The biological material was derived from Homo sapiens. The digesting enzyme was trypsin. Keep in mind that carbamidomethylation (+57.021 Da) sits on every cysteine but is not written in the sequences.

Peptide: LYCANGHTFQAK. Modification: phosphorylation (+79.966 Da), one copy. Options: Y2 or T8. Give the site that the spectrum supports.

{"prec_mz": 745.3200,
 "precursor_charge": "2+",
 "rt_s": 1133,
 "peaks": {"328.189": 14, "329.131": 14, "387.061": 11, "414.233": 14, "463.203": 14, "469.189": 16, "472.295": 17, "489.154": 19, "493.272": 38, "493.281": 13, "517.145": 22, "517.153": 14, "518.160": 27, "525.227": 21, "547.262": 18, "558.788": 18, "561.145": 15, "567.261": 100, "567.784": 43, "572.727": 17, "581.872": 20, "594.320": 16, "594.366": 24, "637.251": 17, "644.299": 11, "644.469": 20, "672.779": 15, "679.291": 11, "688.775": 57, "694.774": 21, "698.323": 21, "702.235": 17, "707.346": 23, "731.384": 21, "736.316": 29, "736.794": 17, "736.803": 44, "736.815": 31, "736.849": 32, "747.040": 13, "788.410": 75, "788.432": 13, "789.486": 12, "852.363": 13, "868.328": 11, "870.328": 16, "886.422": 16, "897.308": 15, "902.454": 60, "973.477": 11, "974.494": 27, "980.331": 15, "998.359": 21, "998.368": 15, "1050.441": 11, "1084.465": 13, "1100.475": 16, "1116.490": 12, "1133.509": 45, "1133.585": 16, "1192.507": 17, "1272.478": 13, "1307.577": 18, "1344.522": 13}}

Y2 is the modified position, so the peptide reads LY(ph)CANGHTFQAK. Y2 accounts for y10++ at 567.261, y7 at 788.410 and y8 at 902.454, which T8 cannot do.

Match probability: 99%
Fragment matches: 493.281 = y4, 594.320 = y5, 731.384 = y6, 788.410 = y7, 902.454 = y8, 973.477 = y9, 1133.509 = y10, 567.261 = y10++, 688.775 = y11++, 517.153 = b3, 702.235 = b5, 572.727 = b9++, 1272.478 = b10, 1116.490 = y10-NH3, 980.331 = b8-NH3, 329.131 = a2, 489.154 = a3, 736.316 = precursor-H2O++, 736.803 = precursor-NH3++, 736.815 = precursor-H2O++ 13C